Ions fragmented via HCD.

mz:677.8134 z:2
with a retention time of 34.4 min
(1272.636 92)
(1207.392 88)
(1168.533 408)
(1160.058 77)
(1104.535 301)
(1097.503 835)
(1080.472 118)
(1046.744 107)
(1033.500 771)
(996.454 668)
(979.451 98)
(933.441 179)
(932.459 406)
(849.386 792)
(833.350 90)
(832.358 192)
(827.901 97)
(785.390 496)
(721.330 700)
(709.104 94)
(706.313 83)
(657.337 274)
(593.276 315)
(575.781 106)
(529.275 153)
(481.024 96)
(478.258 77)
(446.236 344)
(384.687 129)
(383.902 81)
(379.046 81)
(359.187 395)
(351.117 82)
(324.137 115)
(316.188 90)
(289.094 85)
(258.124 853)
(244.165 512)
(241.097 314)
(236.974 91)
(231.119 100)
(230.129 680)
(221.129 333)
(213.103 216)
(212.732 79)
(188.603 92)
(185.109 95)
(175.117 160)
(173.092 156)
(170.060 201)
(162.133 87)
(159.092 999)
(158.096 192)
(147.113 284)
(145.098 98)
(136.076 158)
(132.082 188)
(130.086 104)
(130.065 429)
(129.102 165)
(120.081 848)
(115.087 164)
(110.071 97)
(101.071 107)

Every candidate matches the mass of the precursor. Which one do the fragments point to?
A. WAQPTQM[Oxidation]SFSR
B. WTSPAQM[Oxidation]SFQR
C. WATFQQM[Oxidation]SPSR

C; WATFQQM[Oxidation]SPSR.

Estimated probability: 99%
Peak labels:
m/z 175.117: y1
m/z 446.236: y4
m/z 593.276: y5
m/z 721.330: y6
m/z 849.386: y7
m/z 996.454: y8
m/z 1097.503: y9
m/z 1168.533: y10
m/z 258.124: b2
m/z 529.275: y5-CH4SO
m/z 785.390: y7-CH4SO
m/z 832.358: y7-NH3
m/z 932.459: y8-CH4SO
m/z 1033.500: y9-CH4SO
m/z 1080.472: y9-NH3
m/z 1104.535: y10-CH4SO
m/z 230.129: a2
m/z 145.098: internal AT-CO
m/z 173.092: internal AT
m/z 101.071: imm. Q
m/z 120.081: imm. F
m/z 159.092: imm. W